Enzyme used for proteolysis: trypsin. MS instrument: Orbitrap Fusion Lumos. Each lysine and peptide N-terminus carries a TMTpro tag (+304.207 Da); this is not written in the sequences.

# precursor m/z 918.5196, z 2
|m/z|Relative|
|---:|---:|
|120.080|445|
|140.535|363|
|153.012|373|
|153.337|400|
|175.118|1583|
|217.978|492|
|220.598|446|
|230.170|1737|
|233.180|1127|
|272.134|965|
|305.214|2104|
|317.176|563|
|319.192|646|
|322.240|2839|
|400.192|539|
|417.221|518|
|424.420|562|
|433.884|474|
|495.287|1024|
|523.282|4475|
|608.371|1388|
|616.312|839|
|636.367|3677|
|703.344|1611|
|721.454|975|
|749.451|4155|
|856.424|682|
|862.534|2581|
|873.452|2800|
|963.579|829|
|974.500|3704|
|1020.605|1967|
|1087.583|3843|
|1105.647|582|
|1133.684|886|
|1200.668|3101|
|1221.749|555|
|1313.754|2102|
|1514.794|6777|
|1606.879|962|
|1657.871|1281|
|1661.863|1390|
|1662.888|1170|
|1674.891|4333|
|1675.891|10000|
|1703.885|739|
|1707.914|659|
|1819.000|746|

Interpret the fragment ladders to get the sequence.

Neutral precursor mass: 1835.025 Da, from m/z 918.5196 at charge 2+.

Take water plus a proton (19.018) as the start and read the y series from the C-terminus:
y1 175.118: +156.100 = R
y3 417.221: +242.103 = a gap that fits N + Q (order open)
y5 616.312: +199.091 = a gap that fits A + Q (order open)
y6 703.344: +87.032 = S
y8 873.452: +170.108 = a gap that fits A + V, or G + L/I (order open)
y9 974.500: +101.048 = T
y10 1087.583: +113.083 = L/I
y11 1200.668: +113.085 = L/I
y12 1313.754: +113.086 = L/I
MH+ - last y ion: 522.28 = a gap that fits A + M(+15.99), or M + S, after taking off the terminal +304.21 (order open)

The b series goes from the N-terminus, and its starting value is a proton (1.007):
b(n) 523.282: +522.275 = a gap that fits A + M(+15.99), or M + S, after taking off the terminal +304.21 (order open)
b(n) 636.367: +113.085 = L/I
b(n) 749.451: +113.084 = L/I
b(n) 862.534: +113.083 = L/I
b(n) 963.579: +101.045 = T
b(n) 1020.605: +57.026 = G
b(n) 1133.684: +113.079 = L/I

Sequence with mass gaps: (522.275 Da)LLLTGLS(199.091 Da)(242.103 Da)R. L is written for L/I.

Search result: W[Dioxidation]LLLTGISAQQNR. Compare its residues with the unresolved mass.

The gap of 522.275 is [TMTpro]-W[Dioxidation], calculated 522.276.
The gap of 199.091 is AQ, calculated 199.096.
The gap of 242.103 is QN, calculated 242.102.
Total: 1835.023 Da calculated, 1835.025 Da from the precursor.

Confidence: 0.90
Fragment annotation: 523.282 b1 | 749.451 b3 | 1087.583 y10 | 974.500 y9 | 636.367 b2 | 1200.668 y11 | 873.452 y8 | 862.534 b4 | 305.214 tag ion | 1313.754 y12 | 1020.605 b6 | 703.344 y6 | 175.118 y1 | 608.371 a2 | 495.287 a1 | 721.454 a3 | 272.134 y2-NH3 | 1133.684 b7 | 616.312 y5 | 963.579 b5 | 856.424 y8-NH3 | 400.192 y3-NH3 | 417.221 y3